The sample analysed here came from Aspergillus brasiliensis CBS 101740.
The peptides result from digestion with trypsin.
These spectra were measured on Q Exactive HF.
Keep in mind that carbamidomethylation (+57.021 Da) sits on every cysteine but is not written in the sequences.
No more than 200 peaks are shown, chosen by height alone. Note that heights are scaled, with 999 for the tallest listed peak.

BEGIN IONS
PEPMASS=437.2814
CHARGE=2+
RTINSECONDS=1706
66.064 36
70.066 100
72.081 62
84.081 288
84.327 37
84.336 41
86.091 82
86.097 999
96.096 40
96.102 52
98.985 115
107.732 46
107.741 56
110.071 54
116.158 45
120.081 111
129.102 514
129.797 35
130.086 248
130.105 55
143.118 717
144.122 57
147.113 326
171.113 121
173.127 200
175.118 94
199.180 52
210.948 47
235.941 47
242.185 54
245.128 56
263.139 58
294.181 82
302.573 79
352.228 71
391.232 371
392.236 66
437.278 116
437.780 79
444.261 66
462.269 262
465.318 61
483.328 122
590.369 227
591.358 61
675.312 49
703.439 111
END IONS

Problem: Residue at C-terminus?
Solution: Residue: lysine (K).

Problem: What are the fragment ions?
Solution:
m/z 147.113: y1
m/z 294.181: y2
m/z 391.232: y3
m/z 462.269: y4
m/z 590.369: y5
m/z 352.228: y6++
m/z 171.113: b2
m/z 483.328: b5
m/z 129.102: y1-H2O
m/z 130.086: y1-NH3
m/z 444.261: y4-H2O
m/z 465.318: b5-H2O
m/z 143.118: a2
m/z 437.278: p++
m/z 242.185: internal IK
m/z 245.128: internal PF
m/z 70.066: imm. P
m/z 84.081: imm. K-NH3
m/z 86.097: imm. L/I
m/z 120.081: imm. F
m/z 130.105: y1-H2O isotope
m/z 144.122: a2 isotope
m/z 392.236: y3 isotope
m/z 437.780: p++ isotope

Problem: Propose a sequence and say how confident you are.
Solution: GLIKAPFK
Match confidence: confident

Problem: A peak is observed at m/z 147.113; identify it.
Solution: That's y1 at m/z 147.113, in other words the last residue (K), charge 1+.

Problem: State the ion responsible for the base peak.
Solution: That's imm. L/I at m/z 86.097, in other words the immonium ion of leucine or isoleucine.

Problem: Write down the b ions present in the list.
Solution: b2 and b5.

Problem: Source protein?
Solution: alcohol dehydrogenase (ASPBRDRAFT_58052, A0A1L9UAX2), residues 314 to 321.